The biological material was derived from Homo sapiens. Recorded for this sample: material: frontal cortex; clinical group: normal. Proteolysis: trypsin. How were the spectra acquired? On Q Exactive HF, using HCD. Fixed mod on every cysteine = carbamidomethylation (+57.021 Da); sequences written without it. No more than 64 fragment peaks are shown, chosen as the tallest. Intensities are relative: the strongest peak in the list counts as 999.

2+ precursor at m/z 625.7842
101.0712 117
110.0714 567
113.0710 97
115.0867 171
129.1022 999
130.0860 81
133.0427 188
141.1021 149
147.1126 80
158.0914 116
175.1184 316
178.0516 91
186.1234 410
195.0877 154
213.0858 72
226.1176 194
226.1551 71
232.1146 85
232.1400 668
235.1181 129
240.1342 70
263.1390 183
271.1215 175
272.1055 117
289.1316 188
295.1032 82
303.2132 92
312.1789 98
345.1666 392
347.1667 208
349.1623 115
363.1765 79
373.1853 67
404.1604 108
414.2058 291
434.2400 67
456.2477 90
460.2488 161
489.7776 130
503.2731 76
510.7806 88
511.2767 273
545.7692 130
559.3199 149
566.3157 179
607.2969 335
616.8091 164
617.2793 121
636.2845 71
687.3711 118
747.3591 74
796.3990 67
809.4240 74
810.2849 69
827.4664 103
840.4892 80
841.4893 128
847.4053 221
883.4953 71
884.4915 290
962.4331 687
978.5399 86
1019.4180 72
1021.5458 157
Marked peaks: 175.1184: y1 +R | 232.1400: y2 +G | 347.1667: y3 +D | 460.2488: y4 +I | 559.3199: y5 +V | 687.3711: y6 +Q | 847.4053: y7 +C | 962.4331: y8 +D | 545.7692: y9++ +K | 289.1316: b2 +CK | 404.1604: b3 +D | 1019.4180: b8 | 158.0914: y1-NH3 | 271.1215: b2-H2O | 272.1055: b2-NH3 | 133.0427: a1 | 101.0712: imm(Q)
Assignment: CKDCQVIDGR - 99%
PTMs: only the fixed ones | Calculated monoisotopic mass: 1249.5543 Da | Error: -0.4 ppm | Source protein: Tubulin polymerization-promoting protein (TPPP, O94811) | Location: 80-89 | Organism: Homo sapiens | Termini: one end was not made by the enzyme